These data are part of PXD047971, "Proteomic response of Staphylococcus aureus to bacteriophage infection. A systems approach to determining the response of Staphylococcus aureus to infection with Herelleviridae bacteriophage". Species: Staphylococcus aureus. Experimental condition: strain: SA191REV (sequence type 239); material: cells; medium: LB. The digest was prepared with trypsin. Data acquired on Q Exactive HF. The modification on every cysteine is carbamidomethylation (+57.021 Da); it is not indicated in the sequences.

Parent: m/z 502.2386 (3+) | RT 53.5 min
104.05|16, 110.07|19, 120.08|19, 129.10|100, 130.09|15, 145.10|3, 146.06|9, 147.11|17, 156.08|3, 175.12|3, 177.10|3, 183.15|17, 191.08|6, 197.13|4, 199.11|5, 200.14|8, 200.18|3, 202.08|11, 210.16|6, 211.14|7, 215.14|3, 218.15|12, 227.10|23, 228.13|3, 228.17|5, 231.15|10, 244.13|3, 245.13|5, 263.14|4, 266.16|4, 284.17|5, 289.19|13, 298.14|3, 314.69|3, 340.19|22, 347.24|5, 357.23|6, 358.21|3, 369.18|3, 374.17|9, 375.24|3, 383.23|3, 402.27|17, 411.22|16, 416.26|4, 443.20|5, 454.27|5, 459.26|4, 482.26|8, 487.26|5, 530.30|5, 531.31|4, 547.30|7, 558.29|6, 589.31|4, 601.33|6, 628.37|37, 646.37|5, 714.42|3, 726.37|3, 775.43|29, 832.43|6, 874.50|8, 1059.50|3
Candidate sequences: {"MSNLGFEHTGFHK": "90%"}
Molecular formula: C67H97N19O19S
Calculated mass: 1503.6929 Da
Share of listed intensity explained: 34%
Cleavages seen: 5 of 12
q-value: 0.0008
Neutral mass: 1503.694 Da
Fragment assignments:
- y1-18, 129.10
- imm. H, 110.07
- imm. F, 120.08
- y1, 147.11
- imm. M, 104.05
- y1-17, 130.09
- a2, 191.08
- y2, 284.17
- y5, 589.31
- y2-18, 266.16
- y6, 726.37
- y9, 1059.50
Further peaks fit a co-eluting peptide: KVFPELAAK (2+, m/z 501.80): y2 218.15, b2 228.17, y3 289.19, b3 375.24, y4 402.27, y5 531.31, b5 601.33, y6 628.37, b6 714.42, y7 775.43, y8 874.50